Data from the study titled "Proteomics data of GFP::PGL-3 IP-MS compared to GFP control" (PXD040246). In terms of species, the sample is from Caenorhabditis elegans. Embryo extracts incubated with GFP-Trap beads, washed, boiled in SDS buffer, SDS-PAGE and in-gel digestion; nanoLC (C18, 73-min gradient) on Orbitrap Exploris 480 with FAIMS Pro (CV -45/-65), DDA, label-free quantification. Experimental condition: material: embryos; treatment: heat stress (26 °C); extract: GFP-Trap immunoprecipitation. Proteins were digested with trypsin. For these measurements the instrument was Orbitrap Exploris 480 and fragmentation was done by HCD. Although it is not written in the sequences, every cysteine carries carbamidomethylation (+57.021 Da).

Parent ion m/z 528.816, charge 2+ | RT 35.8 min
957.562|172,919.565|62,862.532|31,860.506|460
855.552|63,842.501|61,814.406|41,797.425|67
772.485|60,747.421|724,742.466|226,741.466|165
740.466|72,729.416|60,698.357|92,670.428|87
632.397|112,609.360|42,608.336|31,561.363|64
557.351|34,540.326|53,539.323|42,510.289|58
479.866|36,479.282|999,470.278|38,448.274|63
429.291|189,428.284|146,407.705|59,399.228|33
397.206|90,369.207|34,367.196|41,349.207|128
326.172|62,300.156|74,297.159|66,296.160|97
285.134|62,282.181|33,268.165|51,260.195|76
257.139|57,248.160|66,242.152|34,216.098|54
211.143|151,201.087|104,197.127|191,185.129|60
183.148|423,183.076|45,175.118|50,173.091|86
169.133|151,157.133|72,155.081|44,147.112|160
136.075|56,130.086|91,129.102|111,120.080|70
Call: VPIDAIVTTK (90%)
Elemental formula: C48H85N11O15; Calculated monoisotopic mass: 1055.6227 Da; Intensity explained: 64%; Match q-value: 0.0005; Neutral mass: 1055.617 Da; Stretches of unproven order: none
Fragment matches: 129.102 -> y1-H2O, 130.086 -> y1-NH3, 147.112 -> y1, 157.133 -> internal AI-CO, 169.133 -> a2, 183.148 -> internal PI-CO, 185.129 -> internal AI, 197.127 -> b2, 211.143 -> internal PI, 248.160 -> y2, 300.156 -> internal IDA, 326.172 -> internal PID, 349.207 -> y3, 397.206 -> internal PIDA, 448.274 -> y4, 470.278 -> y9-H2O 2+, 479.282 -> y9 2+, 510.289 -> internal PIDAI, 561.363 -> y5, 609.360 -> b6, 632.397 -> y6, 729.416 -> y7-H2O, 747.421 -> y7, 842.501 -> y8-H2O, 860.506 -> y8, 957.562 -> y9